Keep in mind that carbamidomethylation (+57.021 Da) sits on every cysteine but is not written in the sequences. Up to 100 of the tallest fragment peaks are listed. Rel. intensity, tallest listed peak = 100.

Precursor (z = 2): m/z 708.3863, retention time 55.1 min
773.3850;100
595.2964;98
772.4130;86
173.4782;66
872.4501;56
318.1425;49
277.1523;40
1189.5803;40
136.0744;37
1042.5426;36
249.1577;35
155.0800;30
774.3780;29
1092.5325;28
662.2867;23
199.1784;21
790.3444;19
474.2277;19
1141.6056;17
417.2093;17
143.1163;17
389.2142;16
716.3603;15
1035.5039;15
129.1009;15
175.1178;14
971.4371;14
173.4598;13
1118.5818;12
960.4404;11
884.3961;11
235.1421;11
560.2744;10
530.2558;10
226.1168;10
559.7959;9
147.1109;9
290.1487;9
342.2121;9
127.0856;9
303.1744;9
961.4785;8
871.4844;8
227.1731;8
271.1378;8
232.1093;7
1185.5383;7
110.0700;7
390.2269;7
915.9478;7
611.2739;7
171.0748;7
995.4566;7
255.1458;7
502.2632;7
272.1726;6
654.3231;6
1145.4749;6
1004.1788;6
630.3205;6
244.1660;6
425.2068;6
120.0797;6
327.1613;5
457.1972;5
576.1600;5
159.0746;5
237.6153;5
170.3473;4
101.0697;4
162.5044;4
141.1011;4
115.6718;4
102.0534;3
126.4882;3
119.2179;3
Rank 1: ILPGYVGGVQEGAR - secure
Modifications: none; Calculated mass: 1414.7569 Da; Matched intensity: 42%; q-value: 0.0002; Neutral mass: 1414.758 Da
Labelled peaks: 101.0697 (imm. Q) | 102.0534 (imm. E) | 136.0744 (imm. Y) | 175.1178 (y1) | 199.1784 (a2) | 227.1731 (b2) | 303.1744 (y3) | 318.1425 (int. PGY) | 417.2093 (int. PGYV) | 474.2277 (int. PGYVG) | 560.2744 (y5) | 595.2964 (y12²⁺) | 716.3603 (y7) | 773.3850 (y8) | 872.4501 (y9) | 1035.5039 (y10) | 1092.5325 (y11) | 1189.5803 (y12)

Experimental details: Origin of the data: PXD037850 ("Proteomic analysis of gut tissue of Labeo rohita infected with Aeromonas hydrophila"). The sample comes from Labeo rohita. Conditions of this sample: material: intestine tissue; treatment: vehicle (PBS injection); time: 48 hours post infection. The digest was prepared with trypsin. Instrument: Orbitrap Fusion; fragmentation: HCD.